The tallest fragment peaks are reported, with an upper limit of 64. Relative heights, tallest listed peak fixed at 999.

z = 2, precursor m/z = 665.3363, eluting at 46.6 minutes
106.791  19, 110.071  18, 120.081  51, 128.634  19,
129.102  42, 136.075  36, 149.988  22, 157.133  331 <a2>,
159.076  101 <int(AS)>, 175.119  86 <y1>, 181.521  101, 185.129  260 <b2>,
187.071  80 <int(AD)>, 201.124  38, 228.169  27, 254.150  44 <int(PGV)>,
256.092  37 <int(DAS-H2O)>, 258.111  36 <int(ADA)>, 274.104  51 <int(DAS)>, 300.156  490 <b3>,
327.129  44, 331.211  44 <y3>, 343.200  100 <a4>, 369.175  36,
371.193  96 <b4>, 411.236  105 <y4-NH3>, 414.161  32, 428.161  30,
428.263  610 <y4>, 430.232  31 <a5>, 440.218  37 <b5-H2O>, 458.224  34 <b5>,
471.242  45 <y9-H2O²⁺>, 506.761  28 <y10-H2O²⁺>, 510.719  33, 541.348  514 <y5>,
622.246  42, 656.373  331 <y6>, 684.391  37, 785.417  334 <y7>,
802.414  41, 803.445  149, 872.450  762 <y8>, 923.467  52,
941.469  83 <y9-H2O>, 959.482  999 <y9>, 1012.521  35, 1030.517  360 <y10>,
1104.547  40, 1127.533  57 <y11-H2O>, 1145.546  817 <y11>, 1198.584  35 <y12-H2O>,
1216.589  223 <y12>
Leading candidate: LADASSEDLPGVR
Confidence in the match: confident
Formula: C55H92N16O22
Calculated monoisotopic mass: 1328.6572 Da
Mass error: +0.6 ppm
Matched intensity: 88%
Bond coverage: 11 of 12
Protein: Transmembrane protein (TGME49_232260, A0A125YGI5)

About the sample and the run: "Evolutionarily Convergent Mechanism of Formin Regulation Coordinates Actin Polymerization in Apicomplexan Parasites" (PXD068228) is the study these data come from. The sample comes from Toxoplasma gondii ME49. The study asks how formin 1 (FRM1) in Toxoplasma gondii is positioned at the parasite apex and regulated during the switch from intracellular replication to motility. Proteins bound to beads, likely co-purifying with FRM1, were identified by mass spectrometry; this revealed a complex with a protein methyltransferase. The enzyme used for digestion was trypsin. These spectra were measured on Orbitrap Eclipse.